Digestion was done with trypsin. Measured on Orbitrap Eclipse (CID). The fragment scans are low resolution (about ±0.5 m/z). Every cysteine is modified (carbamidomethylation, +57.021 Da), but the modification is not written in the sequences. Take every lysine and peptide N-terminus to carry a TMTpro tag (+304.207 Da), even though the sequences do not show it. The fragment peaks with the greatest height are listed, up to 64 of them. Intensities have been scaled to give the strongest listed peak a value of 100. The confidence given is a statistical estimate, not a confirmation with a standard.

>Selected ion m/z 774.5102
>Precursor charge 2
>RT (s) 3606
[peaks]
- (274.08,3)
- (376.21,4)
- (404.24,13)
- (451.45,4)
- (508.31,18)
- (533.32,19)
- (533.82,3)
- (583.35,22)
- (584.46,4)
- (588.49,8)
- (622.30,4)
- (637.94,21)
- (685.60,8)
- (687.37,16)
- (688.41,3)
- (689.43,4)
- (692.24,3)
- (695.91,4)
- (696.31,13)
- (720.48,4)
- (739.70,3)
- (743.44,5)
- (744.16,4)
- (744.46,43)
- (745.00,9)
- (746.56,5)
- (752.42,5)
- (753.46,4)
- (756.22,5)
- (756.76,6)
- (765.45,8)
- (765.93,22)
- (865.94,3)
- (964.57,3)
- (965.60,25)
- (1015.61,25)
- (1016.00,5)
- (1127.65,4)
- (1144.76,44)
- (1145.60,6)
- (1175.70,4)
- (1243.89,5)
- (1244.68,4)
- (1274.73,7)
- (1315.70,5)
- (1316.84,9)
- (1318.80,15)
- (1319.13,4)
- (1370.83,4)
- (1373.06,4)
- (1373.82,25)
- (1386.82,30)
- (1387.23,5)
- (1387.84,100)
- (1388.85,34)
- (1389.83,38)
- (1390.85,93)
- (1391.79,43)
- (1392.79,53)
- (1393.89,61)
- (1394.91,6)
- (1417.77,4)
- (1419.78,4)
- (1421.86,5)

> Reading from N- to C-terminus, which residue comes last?
Arginine (R)

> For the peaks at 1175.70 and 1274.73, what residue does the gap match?
Between the peaks lies a gap of 99.03, matching valine (V), for which the residue mass is 99.07.

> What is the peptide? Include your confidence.
VEKPLVVR
ID confidence: 99%

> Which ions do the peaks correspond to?
274.08 [y2+], 583.35 [y5+], 1015.61 [y6+], 508.31 [y6++], 1144.76 [y7+], 404.24 [b1+], 533.32 [b2+], 965.60 [b3+], 1175.70 [b5+], 1274.73 [b6+], 637.94 [b6++], 1373.82 [b7+], 687.37 [b7++], 1127.65 [y7-NH3+], 376.21 [a1+], 765.45 [p-H2O++], 584.46 [y5+ iso1], 1145.60 [y7+ iso1]

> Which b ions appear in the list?
b1, b2, b3, b5, b6 and b7.